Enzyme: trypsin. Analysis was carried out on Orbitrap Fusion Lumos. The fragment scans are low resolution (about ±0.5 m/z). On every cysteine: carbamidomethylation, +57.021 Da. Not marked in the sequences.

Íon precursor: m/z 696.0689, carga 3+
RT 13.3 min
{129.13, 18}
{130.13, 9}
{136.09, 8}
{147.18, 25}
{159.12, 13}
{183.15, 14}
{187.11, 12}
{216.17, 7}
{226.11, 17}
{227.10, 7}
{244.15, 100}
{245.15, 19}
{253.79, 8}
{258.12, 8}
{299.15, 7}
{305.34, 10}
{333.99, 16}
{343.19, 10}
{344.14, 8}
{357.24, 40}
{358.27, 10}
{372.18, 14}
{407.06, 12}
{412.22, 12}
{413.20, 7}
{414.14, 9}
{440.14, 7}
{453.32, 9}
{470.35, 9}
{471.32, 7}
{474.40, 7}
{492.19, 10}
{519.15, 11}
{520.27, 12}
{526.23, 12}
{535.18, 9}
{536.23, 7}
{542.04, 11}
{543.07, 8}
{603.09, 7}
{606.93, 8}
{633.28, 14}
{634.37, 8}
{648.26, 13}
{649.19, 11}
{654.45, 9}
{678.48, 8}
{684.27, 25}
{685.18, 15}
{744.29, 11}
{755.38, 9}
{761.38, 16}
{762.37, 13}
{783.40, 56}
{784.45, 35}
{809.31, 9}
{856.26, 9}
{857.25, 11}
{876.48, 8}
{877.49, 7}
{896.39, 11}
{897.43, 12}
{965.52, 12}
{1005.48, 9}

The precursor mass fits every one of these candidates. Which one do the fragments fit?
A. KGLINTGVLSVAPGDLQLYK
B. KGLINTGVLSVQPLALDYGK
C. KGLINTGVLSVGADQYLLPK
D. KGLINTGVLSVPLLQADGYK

Answer: C

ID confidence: 0.99
Matched peaks: 147.18 (y1), 244.15 (y2), 357.24 (y3), 470.35 (y4), 633.28 (y5), 761.38 (y6), 876.48 (y7), 474.40 (y8++), 299.15 (b3), 412.22 (b4), 526.23 (b5), 684.27 (b7), 783.40 (b8), 492.19 (b10++), 542.04 (b11++), 226.11 (y2-H2O), 965.52 (b10-H2O), 654.45 (b14-H2O++), 755.38 (a8), 136.09 (immonium Y), 358.27 (y3 isotope), 784.45 (b8 isotope)